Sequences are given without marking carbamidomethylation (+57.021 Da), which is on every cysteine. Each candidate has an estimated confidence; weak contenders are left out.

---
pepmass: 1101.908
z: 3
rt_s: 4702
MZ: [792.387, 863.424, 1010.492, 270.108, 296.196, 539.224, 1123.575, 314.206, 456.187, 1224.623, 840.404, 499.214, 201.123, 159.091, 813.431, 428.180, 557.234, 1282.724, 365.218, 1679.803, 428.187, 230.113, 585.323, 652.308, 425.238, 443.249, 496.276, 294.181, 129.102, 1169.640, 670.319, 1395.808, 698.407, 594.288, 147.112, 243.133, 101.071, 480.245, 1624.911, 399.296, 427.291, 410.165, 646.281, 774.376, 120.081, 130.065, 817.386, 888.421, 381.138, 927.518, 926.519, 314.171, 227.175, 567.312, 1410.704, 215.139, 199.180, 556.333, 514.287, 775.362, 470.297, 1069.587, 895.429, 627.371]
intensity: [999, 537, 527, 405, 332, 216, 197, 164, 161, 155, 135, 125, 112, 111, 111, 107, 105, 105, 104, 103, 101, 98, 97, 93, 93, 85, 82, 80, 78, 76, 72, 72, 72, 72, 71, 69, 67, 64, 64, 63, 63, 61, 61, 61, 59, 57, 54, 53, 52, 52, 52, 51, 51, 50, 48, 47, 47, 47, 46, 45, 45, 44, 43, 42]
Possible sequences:
- LSLLEAADLKDLLTQPGDWTLFAPTNDAFK	99%
Mods: none
Elemental formula: C152H235N35O47
Calculated monoisotopic mass: 3302.7075 Da
Matched intensity: 87%
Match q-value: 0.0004
Termini: one end was not made by the enzyme
What each peak is: 101.071 = imm(Q), 120.081 = imm(F), 129.102 = y1-H2O, 147.112 = y1, 159.091 = imm(W), 199.180 = int LL-CO, 201.123 = b2, 215.139 = int LT, 227.175 = int LL, 230.113 = int TQ, 243.133 = int LE, 270.108 = int PGD, 294.181 = y2, 296.196 = b3-H2O, 314.171 = int LEA, 314.206 = b3, 365.218 = y3, 399.296 = a4, 427.291 = b4, 428.180 = int PTND, 443.249 = int SLLE, 456.187 = int PGDW, 470.297 = int LKDL, 480.245 = y4, 499.214 = int PTNDA, 556.333 = b5, 557.234 = int PGDWT, 585.323 = b11^2, 594.288 = y5, 627.371 = b6, 646.281 = int PTNDAF, 670.319 = int PGDWTL, 698.407 = b7, 774.376 = y7-H2O, 775.362 = y7-NH3, 792.387 = y7, 813.431 = b8, 840.404 = y15^2, 863.424 = y8, 895.429 = y16-H2O^2, 926.519 = b9, 927.518 = b9 M+1, 1010.492 = y9, 1123.575 = y10, 1169.640 = b11, 1224.623 = y11, 1282.724 = b12, 1395.808 = b13, 1410.704 = y12, 1624.911 = b15, 1679.803 = y15

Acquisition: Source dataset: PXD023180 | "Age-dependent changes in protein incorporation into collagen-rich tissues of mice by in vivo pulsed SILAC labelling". The sample was obtained from Mus musculus. Recorded for this sample: treatment: pulsed SILAC heavy lysine diet. enzyme=trypsin. Method used for fragmentation: HCD.